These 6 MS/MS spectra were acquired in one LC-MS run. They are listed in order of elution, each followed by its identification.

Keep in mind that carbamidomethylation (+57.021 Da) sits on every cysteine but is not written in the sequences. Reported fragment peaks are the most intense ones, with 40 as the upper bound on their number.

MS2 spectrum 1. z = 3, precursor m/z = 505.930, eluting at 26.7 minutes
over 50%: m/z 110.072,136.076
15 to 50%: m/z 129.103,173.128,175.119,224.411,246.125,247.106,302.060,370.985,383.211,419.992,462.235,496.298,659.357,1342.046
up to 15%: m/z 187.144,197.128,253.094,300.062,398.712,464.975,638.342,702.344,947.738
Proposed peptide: QYVTLDHYIHAR (good, 90%)
Taxon: Sordaria macrospora; Order not shown by the fragments: Q1-D6, H10-A11
What each peak is:
* 110.072 = immonium H
* 136.076 = immonium Y
* 175.119 = y1
* 253.094 = int. DH
* 383.211 = y3
* 398.712 = y6(2+)
* 496.298 = y4
* 659.357 = y5
* 702.344 = b6-H2O

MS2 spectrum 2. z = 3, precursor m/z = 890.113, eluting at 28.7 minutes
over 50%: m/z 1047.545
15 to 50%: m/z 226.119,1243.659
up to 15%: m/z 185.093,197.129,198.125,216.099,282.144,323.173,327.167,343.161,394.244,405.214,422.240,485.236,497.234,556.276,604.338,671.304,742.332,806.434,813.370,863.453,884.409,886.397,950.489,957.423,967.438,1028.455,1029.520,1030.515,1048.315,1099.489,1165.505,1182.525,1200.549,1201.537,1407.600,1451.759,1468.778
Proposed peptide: TNPTTGQADAAATPQPVPSGTTAATVSR (good, 90%)
Taxon: Sordaria macrospora; Order not shown by the fragments: T1-N2, P3-D9, P14-Q15, P16-V17, A23-R28
What each peak is:
* 185.093 = int. PS
* 197.129 = int. PV
* 198.125 = int. PQ-CO
* 216.099 = b2
* 226.119 = int. PQ
* 327.167 = int. TPQ
* 343.161 = int. PSGT
* 422.240 = int. PQPV
* 485.236 = int. PTTGQ
* 497.234 = b5-H2O
* 604.338 = y6
* 806.434 = y8
* 863.453 = y9
* 886.397 = b9
* 950.489 = y10
* 957.423 = b10
* 1028.455 = b11
* 1029.520 = y11-H2O
* 1030.515 = y11-NH3
* 1047.545 = y11
* 1099.489 = b12
* 1182.525 = b13-H2O
* 1200.549 = b13
* 1243.659 = y13
* 1451.759 = y15-NH3
* 1468.778 = y15

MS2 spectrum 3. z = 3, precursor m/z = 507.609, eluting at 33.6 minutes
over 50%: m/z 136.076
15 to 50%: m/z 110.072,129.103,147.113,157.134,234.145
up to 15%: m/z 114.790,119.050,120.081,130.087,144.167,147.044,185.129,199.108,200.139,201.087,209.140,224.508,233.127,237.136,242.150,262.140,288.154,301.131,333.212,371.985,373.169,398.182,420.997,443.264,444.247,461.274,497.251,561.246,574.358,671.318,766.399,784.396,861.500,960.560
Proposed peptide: YPYHVSSLIQVSK (firm, 99%)
Taxon: Sordaria macrospora; Order not shown by the fragments: Y1-H4, S6-L8
What each peak is:
* 110.072 = immonium H
* 129.103 = y1-H2O
* 130.087 = y1-NH3
* 136.076 = immonium Y
* 147.113 = y1
* 209.140 = int. HV-CO
* 233.127 = a2
* 234.145 = y2
* 237.136 = int. HV
* 242.150 = int. IQ
* 288.154 = int. SSL
* 301.131 = int. YH
* 333.212 = y3
* 398.182 = int. PYH
* 443.264 = y4-H2O
* 444.247 = y4-NH3
* 461.274 = y4
* 497.251 = int. PYHV
* 561.246 = b4
* 574.358 = y5
* 671.318 = int. PYHVSS
* 861.500 = y8
* 960.560 = y9

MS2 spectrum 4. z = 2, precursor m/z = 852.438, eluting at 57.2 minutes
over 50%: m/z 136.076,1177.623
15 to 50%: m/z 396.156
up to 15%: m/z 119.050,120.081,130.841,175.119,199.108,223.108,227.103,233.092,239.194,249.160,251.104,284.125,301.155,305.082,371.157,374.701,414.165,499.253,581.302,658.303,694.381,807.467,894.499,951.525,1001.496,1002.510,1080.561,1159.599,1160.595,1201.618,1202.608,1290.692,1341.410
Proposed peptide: YSYIPEGSLISYGVR (firm, 99%)
Taxon: Sordaria macrospora; Order not shown by the fragments: Y1-S2, S11-V14
What each peak is:
* 136.076 = immonium Y
* 175.119 = y1
* 199.108 = int. PE-CO
* 223.108 = a2
* 227.103 = int. PE
* 233.092 = b2-H2O
* 251.104 = b2
* 284.125 = int. PEG
* 371.157 = int. PEGS
* 396.156 = b3-H2O
* 414.165 = b3
* 581.302 = y5
* 694.381 = y6
* 807.467 = y7
* 894.499 = y8
* 951.525 = y9
* 1080.561 = y10
* 1159.599 = y11-H2O
* 1160.595 = y11-NH3
* 1177.623 = y11
* 1290.692 = y12

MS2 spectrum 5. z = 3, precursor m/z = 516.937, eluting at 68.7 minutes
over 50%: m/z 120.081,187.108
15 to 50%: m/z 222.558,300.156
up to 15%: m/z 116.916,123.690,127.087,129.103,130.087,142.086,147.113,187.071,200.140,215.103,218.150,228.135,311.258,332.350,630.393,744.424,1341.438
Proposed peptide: DVDGFGTLNIGELAK (good, 90%)
Taxon: Sordaria macrospora; Order not shown by the fragments: D1-V2, D3-L8, I10-L13
What each peak is:
* 120.081 = immonium F
* 129.103 = y1-H2O
* 130.087 = y1-NH3
* 147.113 = y1
* 187.071 = int. GE
* 187.108 = a2
* 200.140 = y2-H2O
* 215.103 = b2
* 218.150 = y2
* 228.135 = int. LN
* 300.156 = int. IGE
* 630.393 = y6
* 744.424 = y7

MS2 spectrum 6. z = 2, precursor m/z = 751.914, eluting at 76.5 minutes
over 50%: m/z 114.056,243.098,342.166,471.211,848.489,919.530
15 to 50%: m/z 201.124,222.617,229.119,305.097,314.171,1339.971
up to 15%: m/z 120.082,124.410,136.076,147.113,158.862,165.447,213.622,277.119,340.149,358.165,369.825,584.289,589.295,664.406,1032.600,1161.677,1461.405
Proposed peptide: [Acetyl]-AEVEIAPSFGTVLK (firm, 99%)
Taxon: Sordaria macrospora; Order not shown by the fragments: P7-S8, F9-L13
What each peak is:
* 114.056 = b1
* 120.082 = immonium F
* 147.113 = y1
* 201.124 = int. TV
* 229.119 = int. EV
* 243.098 = b2
* 314.171 = a3
* 342.166 = b3
* 471.211 = b4
* 584.289 = b5
* 589.295 = int. PSFGTV
* 664.406 = y6
* 848.489 = y8
* 919.530 = y9
* 1032.600 = y10

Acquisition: The material is from Sordaria macrospora. Mycelium (liquid SWG, 4 days) or ascospores (solid SWG, 9-12 days) ground in liquid nitrogen, lysed; 12% SDS-PAGE lanes cut into 6 slices, in-gel digestion, C18 STAGE tips; nanoLC C18 on Q Exactive HF, data-dependent top-10 HCD. Sample conditions: genotype: wild type; medium: SWG medium. The digesting enzyme was trypsin. Fragmentation by HCD; spectra measured on Q Exactive HF.